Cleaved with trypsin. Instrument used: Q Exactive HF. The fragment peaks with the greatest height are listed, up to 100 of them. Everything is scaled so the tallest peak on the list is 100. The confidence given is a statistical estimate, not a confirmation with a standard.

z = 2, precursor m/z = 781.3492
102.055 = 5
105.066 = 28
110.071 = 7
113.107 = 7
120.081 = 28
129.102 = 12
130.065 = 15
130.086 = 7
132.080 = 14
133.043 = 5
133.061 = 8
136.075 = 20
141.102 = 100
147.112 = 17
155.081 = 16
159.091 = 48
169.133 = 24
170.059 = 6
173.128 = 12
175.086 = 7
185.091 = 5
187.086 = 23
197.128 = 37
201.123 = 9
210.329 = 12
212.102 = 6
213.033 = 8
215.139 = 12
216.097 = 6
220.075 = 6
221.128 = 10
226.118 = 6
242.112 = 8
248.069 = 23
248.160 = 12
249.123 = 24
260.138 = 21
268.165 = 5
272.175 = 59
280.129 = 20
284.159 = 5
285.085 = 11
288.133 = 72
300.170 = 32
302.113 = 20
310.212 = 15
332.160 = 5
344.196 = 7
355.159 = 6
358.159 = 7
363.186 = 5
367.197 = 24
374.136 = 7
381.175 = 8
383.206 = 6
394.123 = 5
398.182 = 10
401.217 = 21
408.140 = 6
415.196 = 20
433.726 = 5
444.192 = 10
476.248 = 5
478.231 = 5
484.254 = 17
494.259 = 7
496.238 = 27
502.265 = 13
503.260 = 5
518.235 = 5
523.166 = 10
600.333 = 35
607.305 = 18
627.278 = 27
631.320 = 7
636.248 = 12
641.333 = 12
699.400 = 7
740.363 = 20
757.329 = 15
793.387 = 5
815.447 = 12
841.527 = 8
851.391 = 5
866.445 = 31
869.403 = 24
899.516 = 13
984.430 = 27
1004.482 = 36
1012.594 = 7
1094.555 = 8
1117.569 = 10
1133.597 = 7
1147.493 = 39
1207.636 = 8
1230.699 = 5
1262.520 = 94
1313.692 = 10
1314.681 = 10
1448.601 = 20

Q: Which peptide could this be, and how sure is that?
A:
* IWDYDELMEGYK (high, 99%)

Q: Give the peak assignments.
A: y10+ 1262.52, a2+ 272.18, Imm-W 159.09, y9+ 1147.49, b2+ 300.17, y5+ 627.28, y8+ 984.43, y4+ 496.24, y3+ 367.20, y7+ 869.40, y6+ 740.36, b3+ 415.20, y11+ 1448.60, Imm-Y 136.08, y1+ 147.11, y1-H2O+ 129.10, int DYDE 523.17, y1-NH3+ 130.09, int DEL 358.16, int YDE 408.14, y4-H2O+ 478.23, y7-H2O+ 851.39, int DYD 394.12, Imm-E 102.06

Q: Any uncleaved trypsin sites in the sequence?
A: Count: 0.

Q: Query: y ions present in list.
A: y1, y3, y4, y5, y6, y7, y8, y9, y10 and y11.

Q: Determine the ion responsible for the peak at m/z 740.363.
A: The ion y6+ accounts for m/z 740.363: the last 6 residues (LMEGYK), charge 1+.

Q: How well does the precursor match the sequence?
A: Calculation gives m/z 781.3476, hence an error of +2.0 ppm.